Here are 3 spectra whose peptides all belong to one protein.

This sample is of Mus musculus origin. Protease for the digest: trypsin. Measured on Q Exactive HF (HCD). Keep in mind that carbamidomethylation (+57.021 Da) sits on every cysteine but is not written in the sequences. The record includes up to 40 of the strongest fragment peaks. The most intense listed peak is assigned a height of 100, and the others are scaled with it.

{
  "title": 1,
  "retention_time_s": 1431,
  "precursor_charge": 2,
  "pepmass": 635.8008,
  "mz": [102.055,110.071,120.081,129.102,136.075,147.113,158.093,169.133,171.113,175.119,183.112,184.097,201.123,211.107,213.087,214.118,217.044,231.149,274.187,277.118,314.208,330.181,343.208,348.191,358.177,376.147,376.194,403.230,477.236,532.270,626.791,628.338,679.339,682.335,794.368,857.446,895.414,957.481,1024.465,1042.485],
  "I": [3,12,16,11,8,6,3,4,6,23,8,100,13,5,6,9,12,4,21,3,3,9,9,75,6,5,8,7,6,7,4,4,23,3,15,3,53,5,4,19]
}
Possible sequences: {"K(succ)FTDFEEVR": "99%"}
Labelled peaks: 102.06 [immonium E] | 120.08 [immonium F] | 158.09 [y1-NH3] | 175.12 [y1] | 201.12 [a1] | 274.19 [y2] | 277.12 [int FE] | 348.19 [a2] | 358.18 [b2-H2O] | 403.23 [y3] | 477.24 [b3] | 532.27 [y4] | 626.79 [precursor-H2O^2] | 679.34 [y5] | 794.37 [y6] | 895.41 [y7] | 1024.47 [y8-H2O] | 1042.49 [y8]

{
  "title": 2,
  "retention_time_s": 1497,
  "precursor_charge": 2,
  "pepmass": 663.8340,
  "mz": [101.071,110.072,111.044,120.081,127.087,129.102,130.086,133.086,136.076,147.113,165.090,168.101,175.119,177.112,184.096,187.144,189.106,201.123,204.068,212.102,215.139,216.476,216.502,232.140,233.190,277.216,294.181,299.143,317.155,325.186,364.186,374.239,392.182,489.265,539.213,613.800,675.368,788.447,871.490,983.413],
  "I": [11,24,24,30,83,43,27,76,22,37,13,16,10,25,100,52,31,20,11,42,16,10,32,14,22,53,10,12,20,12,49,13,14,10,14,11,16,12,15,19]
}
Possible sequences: {"K(succ)YM(ox)LSVDNLK": "99%"}
Labelled peaks: 129.10 [y1-H2O] | 130.09 [y1-NH3] | 136.08 [immonium Y] | 147.11 [y1] | 201.12 [a1] | 364.19 [a2] | 374.24 [y3] | 392.18 [b2] | 489.27 [y4] | 539.21 [b3] | 675.37 [y6] | 788.45 [y7] | 871.49 [y8-CH4SO]

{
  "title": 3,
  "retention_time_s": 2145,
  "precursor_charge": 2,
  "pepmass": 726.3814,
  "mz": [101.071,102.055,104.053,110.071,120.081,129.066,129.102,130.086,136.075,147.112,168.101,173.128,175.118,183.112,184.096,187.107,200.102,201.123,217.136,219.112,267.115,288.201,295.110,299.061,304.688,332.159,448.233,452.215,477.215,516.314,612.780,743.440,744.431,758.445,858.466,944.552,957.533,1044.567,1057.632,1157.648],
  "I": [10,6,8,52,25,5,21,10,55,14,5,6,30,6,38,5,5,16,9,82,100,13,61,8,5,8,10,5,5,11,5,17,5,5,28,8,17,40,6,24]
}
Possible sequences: {"YMLSVDNLK(succ)LR": "99%"}
Labelled peaks: 104.05 [immonium M] | 136.08 [immonium Y] | 173.13 [int LS-CO] | 175.12 [y1] | 183.11 [int LS-H2O] | 187.11 [int SV] | 201.12 [int LS] | 267.12 [a2] | 288.20 [y2] | 295.11 [b2] | 477.22 [b4-H2O] | 516.31 [y3] | 743.44 [y5] | 858.47 [y6] | 957.53 [y7] | 1044.57 [y8] | 1157.65 [y9]

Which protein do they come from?
Dynamin-1 (Dnm1, P39053).

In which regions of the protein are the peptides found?
KFTDFEEVR (90-98), KYMLSVDNLK (562-571), YMLSVDNLKLR (563-573).

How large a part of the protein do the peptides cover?
Coverage by residue: 21 of 867 (2%).